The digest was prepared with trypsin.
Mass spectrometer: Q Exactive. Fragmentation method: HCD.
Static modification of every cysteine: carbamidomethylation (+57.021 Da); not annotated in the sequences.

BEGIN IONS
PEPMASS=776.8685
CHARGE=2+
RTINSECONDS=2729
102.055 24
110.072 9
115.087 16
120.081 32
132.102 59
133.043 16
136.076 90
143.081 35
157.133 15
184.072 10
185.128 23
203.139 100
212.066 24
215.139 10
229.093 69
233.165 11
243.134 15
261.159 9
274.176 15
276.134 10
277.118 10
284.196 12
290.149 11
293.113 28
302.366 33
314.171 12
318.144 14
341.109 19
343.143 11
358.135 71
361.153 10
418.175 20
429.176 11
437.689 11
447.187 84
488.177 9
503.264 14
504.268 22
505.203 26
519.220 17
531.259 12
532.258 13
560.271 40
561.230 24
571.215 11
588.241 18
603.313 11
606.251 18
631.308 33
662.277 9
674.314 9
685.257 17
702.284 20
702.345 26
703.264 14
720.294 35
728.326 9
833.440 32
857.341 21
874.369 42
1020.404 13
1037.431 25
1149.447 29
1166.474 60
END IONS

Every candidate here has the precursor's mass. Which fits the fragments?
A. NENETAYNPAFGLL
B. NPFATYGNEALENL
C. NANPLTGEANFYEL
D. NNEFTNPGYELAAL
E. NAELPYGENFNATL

Candidate D: NNEFTNPGYELAAL.

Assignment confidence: almost certain
Marked peaks: 102.055 [immonium E], 115.087 [internal AA-CO], 120.081 [immonium F], 132.102 [y1], 136.076 [immonium Y], 143.081 [internal AA], 185.128 [y2-H2O], 203.139 [y2], 212.066 [b2-NH3], 215.139 [internal EL-CO], 229.093 [b2], 243.134 [internal EL], 274.176 [y3], 277.118 [internal EF], 293.113 [internal YE], 314.171 [internal ELA], 318.144 [internal PGY], 341.109 [b3-NH3], 358.135 [b3], 447.187 [internal PGYE], 488.177 [b4-NH3], 505.203 [b4], 560.271 [internal PGYEL], 588.241 [b5-H2O], 606.251 [b5], 631.308 [internal PGYELA], 702.284 [b6-H2O], 703.264 [b6-NH3], 720.294 [b6], 833.440 [y8], 857.341 [b8-NH3], 874.369 [b8], 1020.404 [b9-NH3], 1037.431 [b9], 1149.447 [b10-NH3], 1166.474 [b10]